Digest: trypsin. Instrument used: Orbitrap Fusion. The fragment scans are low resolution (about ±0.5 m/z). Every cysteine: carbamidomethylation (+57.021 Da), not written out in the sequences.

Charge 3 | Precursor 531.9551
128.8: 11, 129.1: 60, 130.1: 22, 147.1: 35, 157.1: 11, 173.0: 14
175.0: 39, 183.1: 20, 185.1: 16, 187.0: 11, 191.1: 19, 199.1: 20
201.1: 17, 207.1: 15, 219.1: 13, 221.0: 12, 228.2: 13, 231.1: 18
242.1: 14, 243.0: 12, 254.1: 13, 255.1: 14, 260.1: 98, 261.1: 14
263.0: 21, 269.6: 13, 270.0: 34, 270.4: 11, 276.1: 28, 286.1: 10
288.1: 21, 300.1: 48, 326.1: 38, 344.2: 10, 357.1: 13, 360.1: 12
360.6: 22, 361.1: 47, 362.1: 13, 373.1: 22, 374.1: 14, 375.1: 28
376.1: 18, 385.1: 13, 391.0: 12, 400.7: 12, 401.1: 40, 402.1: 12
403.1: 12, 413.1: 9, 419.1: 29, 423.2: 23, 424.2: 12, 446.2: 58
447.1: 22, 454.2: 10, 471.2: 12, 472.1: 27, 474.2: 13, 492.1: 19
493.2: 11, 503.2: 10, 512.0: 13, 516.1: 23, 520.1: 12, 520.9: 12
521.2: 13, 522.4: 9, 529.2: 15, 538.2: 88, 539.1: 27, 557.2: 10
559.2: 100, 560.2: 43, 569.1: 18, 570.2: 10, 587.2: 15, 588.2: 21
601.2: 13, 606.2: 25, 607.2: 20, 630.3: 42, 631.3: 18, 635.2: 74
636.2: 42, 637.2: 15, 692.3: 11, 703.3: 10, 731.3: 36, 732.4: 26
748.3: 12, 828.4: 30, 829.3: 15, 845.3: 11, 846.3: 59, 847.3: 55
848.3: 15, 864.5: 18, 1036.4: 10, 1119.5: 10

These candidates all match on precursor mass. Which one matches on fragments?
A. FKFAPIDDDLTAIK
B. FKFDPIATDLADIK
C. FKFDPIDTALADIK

Answer: C
Matched b and y ions stand at 6 for A, 15 for B and 17 for C.

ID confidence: near certain
Peak annotations: y1 (147.1); y2-H2O (242.1); y2 (260.1); b4^2+ (270.0); b2 (276.1); y3-H2O or y7-H2O^2+ (357.1); y3 (375.1); b3 (423.2); y4 (446.2); y4 13C (447.1); b4-NH3 (521.2); y10^2+ (529.2); b4 (538.2); b4 13C (539.1); y5 (559.2); y5 13C (560.2); y6 (630.3); y6 13C (631.3); b5 (635.2); y7 (731.3); b6 (748.3); b7-H2O (845.3); y8 (846.3)